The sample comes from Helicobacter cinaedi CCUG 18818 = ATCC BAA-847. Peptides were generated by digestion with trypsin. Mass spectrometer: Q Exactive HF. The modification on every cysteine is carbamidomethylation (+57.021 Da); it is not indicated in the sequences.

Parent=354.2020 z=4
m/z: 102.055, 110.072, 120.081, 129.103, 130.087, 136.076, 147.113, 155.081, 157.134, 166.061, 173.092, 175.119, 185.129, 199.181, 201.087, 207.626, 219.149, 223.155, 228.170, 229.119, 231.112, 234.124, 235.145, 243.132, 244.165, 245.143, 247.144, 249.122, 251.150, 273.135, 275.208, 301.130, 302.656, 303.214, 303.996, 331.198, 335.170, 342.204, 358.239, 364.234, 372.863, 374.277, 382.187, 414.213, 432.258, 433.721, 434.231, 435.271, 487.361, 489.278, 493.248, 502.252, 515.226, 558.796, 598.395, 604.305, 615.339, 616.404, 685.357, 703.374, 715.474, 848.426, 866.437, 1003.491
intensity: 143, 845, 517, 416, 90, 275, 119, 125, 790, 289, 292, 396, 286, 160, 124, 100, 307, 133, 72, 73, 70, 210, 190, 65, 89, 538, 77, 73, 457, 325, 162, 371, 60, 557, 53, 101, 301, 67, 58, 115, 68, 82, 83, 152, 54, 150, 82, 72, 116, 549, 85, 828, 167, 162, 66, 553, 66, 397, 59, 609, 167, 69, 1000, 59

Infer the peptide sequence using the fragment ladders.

A precursor at m/z 354.2020 with charge 4+ means a neutral mass of 1412.779 Da.

Take water plus a proton (19.018) as the start and read the y series from the C-terminus:
y1 175.119: +156.101 = R
y2 303.214: +128.095 = K
y3 432.258: +129.044 = E
y4 489.278: +57.020 = G
y5 604.305: +115.027 = D
y6 703.374: +99.069 = V
y7 866.437: +163.063 = Y
y8 1003.491: +137.054 = H
What is left from the last y ion to MH+: 410.30 = a gap, left open

Putting the steps together: [410.30 Da]HYVDGEKR. This is not a full sequence.

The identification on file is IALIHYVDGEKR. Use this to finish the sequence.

IALI accounts for the 410.30 gap (calc. 410.289).
Total: 1412.778 Da calculated, 1412.779 Da from the precursor.

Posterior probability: 99%
Peak identities: imm E (102.055); imm H (110.072); imm Y (136.076); a(2) (157.134); y(1) (175.119); b(2) (185.129); y(3)-H2O++ (207.626); internal IH-CO (223.155); y(4)++ (245.143); internal IH (251.150); internal HY-CO (273.135); internal HY (301.130); y(5)++ (302.656); y(2) (303.214); y(8)+++ (335.170); internal LIH (364.234); y(9)+++ (372.863); internal IHY (414.213); y(3) (432.258); y(7)++ (433.721); internal ALIH (435.271); y(4) (489.278); y(8)-H2O++ (493.248); y(8)++ (502.252); internal HYVD (515.226); y(9)++ (558.796); y(5) (604.305); y(10)++ (615.339); y(6)-H2O (685.357); y(6) (703.374); y(7)-H2O (848.426); y(7) (866.437); y(8) (1003.491)
Apparently also in the isolation window: AEFVELVKK (3+, m/z 354.88): y(1) (147.113); b(2) (201.087); y(2) (275.208); y(3) (374.277); y(4) (487.361); y(5) (616.404); y(6) (715.474)